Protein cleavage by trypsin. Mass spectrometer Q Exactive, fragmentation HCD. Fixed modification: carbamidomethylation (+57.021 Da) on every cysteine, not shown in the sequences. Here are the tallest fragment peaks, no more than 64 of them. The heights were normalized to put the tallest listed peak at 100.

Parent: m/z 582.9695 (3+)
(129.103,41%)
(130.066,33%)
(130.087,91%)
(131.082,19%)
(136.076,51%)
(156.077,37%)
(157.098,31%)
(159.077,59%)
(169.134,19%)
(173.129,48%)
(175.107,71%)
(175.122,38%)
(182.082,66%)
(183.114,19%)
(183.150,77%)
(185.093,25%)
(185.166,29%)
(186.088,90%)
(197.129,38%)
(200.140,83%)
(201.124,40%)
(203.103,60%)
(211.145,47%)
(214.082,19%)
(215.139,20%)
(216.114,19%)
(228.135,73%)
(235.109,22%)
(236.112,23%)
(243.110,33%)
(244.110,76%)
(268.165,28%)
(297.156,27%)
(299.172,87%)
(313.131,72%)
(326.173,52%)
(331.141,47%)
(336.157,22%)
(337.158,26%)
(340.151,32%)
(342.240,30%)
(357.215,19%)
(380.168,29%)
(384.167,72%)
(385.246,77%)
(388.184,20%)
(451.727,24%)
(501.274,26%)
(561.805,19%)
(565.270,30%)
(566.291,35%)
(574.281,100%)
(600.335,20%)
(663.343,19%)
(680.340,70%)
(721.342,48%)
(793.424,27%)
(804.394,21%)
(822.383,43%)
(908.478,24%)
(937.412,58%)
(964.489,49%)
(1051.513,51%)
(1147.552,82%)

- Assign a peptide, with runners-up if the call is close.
  TTGQLVPLDTGGNLHSH - 0.99

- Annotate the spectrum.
  y1 = 156.077, y2 = 243.110, y3 = 380.168, y7 = 721.342, y8 = 822.383, y9 = 937.412, y11 = 1147.552, y11^2 = 574.281, b2 = 203.103, b4 = 388.184, b5 = 501.274, b6 = 600.335, y11-18^2 = 565.270, b2-18 = 185.093, b9-17 = 908.478, a2 = 175.107, internal GQL = 299.172, internal PLD = 326.173

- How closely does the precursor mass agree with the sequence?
  A theoretical m/z of 582.9638 puts the error at +9.7 ppm.

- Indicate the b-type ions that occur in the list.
  b2, b4, b5 and b6.

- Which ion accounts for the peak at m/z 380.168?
  m/z 380.168 corresponds to y3, i.e. the last 3 residues (HSH), charge 1+.